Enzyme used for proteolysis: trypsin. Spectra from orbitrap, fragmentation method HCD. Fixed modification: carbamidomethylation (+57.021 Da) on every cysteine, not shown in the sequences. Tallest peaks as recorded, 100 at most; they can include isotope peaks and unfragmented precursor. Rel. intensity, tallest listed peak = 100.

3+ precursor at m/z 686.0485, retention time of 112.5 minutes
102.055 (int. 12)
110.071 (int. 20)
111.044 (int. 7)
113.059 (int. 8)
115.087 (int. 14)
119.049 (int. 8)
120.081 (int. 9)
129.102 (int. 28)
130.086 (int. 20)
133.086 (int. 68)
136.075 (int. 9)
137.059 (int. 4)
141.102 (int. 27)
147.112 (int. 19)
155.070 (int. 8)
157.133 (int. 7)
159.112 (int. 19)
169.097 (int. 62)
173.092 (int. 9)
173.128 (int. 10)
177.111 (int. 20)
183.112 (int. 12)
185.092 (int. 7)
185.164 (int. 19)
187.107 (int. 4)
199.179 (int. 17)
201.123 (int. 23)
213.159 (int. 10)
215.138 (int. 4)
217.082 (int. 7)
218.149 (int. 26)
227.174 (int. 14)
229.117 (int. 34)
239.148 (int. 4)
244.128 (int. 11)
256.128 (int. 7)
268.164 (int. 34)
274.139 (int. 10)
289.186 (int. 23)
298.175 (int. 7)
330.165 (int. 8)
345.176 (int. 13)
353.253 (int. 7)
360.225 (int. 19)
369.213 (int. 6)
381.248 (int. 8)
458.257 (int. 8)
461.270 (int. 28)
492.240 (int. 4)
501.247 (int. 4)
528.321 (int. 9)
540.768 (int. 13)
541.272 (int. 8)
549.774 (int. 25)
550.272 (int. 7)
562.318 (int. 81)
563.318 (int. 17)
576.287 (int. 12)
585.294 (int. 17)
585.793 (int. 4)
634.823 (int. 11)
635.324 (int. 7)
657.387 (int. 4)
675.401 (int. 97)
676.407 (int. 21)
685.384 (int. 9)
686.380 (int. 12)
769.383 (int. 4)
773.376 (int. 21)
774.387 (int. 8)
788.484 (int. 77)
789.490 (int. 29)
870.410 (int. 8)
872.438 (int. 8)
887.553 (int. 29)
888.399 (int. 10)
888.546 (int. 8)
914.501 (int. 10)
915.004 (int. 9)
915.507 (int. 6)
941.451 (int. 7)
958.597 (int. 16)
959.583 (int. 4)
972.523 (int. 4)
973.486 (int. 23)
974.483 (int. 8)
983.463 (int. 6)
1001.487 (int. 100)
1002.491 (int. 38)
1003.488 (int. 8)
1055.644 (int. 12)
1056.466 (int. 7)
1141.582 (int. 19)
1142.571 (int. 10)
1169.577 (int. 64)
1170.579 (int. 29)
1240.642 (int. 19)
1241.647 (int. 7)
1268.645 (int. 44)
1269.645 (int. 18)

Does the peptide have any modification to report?
No reportable modification.

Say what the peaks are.
147.112: y1 +K
218.149: y2 +A
289.186: y3 +A
360.225: y4 +A
461.270: y5 +T
562.318: y6 +T
675.401: y7 +L
788.484: y8 +I
887.553: y9 +V
958.597: y10 +A
1055.644: y11 +P
528.321: y11^2
914.501: y18^2
229.117: b2 +LD
330.165: b3 +T
872.438: b8
1001.487: b9 +E
501.247: b9^2
549.774: b10^2 +P
1169.577: b11 +A
585.294: b11^2
1268.645: b12 +V
634.823: b12^2
129.102: y1-18
130.086: y1-17
657.387: y7-18
492.240: b9-18^2
540.768: b10-18^2
576.287: b11-18^2
201.123: a2
973.486: a9
1141.582: a11
1240.642: a12
141.102: internal-PA-28
169.097: internal-PA
173.092: internal-TA
185.164: internal-VI-28
199.179: internal-IL-28
213.159: internal-VI
215.138: internal-LT
217.082: internal-DT
227.174: internal-IL
244.128: internal-TAA
256.128: internal-TTA-18
268.164: internal-PAV
274.139: internal-TTA
345.176: internal-TTAA
381.248: internal-PAVI
102.055: imm E
541.272: b10-18^2 M+1
550.272: b10^2 M+1
563.318: y6 M+1
585.793: b11^2 M+1
635.324: b12^2 M+1
676.407: y7 M+1
789.490: y8 M+1
915.004: y18^2 M+1
915.507: y18^2 M+2
974.483: a9 M+1
1002.491: b9 M+1
1003.488: b9 M+2
1170.579: b11 M+1
1241.647: a12 M+1
1269.645: b12 M+1

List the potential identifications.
{"LDTALRDSEPAVILTTAAAK": "99%"}

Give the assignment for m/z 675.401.
You are looking at y7 at m/z 675.401, which corresponds to the last 7 residues (LTTAAAK), charge 1+.

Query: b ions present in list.
b2, b3, b8, b9, b10, b11 and b12.

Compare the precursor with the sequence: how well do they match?
Expected m/z 686.0477; deviation +1.2 ppm.